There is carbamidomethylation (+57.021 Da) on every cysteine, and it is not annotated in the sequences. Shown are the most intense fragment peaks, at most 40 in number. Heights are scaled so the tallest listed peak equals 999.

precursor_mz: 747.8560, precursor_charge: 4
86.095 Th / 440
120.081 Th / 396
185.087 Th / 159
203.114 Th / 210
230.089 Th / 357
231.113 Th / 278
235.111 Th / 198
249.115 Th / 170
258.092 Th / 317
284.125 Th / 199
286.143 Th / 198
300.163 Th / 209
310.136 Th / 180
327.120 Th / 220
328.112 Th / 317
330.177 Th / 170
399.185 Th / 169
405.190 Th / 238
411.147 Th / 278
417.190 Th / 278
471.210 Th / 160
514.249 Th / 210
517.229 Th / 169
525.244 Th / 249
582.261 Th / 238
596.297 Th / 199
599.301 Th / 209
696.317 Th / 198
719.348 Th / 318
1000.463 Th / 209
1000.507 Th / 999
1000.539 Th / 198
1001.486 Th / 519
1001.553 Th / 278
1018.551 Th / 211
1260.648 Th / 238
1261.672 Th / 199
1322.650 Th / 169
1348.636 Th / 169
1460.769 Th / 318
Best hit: ATENTVNPCPDDTLISFLPLAHMFER - possible, 60%
Peaks accounted for:
y8	1000.507
imm L/I	86.095
imm F	120.081
y12	1460.769
internal-PDD	328.112
y4	582.261
y10	1260.648
b3-H2O	284.125
b5	517.229

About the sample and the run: Source species: Homo sapiens. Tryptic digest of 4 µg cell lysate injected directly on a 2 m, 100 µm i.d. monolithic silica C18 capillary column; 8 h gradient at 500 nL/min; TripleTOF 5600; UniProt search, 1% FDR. Cleaved with trypsin. MS/MS acquired on TripleTOF 5600.